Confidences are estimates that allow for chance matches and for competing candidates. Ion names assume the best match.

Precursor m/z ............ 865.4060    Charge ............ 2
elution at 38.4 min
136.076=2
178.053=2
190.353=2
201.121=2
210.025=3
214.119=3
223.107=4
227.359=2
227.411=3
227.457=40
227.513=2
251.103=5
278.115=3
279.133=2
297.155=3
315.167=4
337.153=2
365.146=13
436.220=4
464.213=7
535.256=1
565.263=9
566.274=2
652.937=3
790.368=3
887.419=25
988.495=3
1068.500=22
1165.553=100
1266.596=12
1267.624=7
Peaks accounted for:
- 279.133: y2
- 1068.500: y9
- 1165.553: y10
- 1266.596: y11
- 251.103: b2
- 365.146: b3
- 464.213: b4
- 565.263: b5
- 223.107: a2
- 337.153: a3
- 436.220: a4
- 214.119: NV internal
- 278.115: YN internal
- 297.155: NVT-H2O internal
- 315.167: NVT internal
- 136.076: immonium Y
Leading candidate: SYNVTPPPIEESHPY, fairly confident, 90%
Modifications: none | Formula: C79H112N18O26 | Calculated mass: 1728.7995 Da | Precursor error: -1.2 ppm | Explained intensity: 66% | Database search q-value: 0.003 | Precursor neutral mass: 1728.797 Da | Cleavage: one end was not made by the enzyme | Stretches of unproven order: S1-Y2, P7-H13, P14-Y15

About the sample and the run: Sample from Mus musculus. Bone marrow lysed by sonication in urea/Tris/Rapigest, trypsin digested; LC-MS/MS on Vanquish Neo UHPLC with Orbitrap Exploris 240. Experimental condition: strain: C57BL/6; material: bone marrow; method: proteomics LC-MS/MS, Orbitrap Exploris 240. The sample was digested using trypsin.